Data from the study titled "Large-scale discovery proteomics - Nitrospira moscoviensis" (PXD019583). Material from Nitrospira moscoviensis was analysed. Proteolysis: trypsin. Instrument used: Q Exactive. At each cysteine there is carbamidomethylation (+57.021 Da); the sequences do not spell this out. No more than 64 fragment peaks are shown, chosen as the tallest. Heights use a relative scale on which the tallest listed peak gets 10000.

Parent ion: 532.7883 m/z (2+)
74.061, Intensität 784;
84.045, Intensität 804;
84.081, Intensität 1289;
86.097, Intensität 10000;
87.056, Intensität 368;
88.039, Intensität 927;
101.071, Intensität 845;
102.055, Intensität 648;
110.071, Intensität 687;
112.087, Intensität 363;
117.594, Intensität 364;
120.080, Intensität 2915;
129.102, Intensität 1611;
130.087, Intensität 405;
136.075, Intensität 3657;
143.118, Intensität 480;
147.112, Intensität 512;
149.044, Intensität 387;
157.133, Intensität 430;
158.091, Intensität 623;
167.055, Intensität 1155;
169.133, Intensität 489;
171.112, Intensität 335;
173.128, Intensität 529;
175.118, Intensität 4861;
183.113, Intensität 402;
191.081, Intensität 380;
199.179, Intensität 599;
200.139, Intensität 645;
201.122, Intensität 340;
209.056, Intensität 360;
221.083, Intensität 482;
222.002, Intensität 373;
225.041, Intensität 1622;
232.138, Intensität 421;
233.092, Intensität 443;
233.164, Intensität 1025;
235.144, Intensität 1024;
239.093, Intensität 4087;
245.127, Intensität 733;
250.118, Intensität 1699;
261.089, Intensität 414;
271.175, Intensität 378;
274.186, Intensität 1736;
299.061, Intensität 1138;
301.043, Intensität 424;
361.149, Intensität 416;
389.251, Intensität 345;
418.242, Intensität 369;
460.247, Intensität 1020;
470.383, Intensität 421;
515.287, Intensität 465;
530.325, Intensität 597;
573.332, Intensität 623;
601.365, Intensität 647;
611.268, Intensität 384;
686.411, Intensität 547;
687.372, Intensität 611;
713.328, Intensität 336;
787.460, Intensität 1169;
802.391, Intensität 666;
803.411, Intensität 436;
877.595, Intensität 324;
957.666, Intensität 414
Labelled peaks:
86.097: imm(L/I)
175.118: y1
136.075: imm(Y)
250.118: a2
787.460: y7
460.247: y4
88.039: imm(D)
74.061: imm(T)
158.091: y1-NH3
573.332: y5
686.411: y6
361.149: b3-H2O
261.089: b2-NH3
87.056: a1
112.087: imm(R-NH3)
Top candidate: NYTILGIDR
Match probability: 0.99
Also possible: -
PTMs: none | Intensity explained: 43% | Bonds covered: 5 of 8 | Source protein: Threonine 3-dehydrogenase, NAD(P)-binding (tdh, A0A0K2GJ09) | Position in protein: 109-117 | Organism: Nitrospira moscoviensis | Neutral mass: 1063.562 Da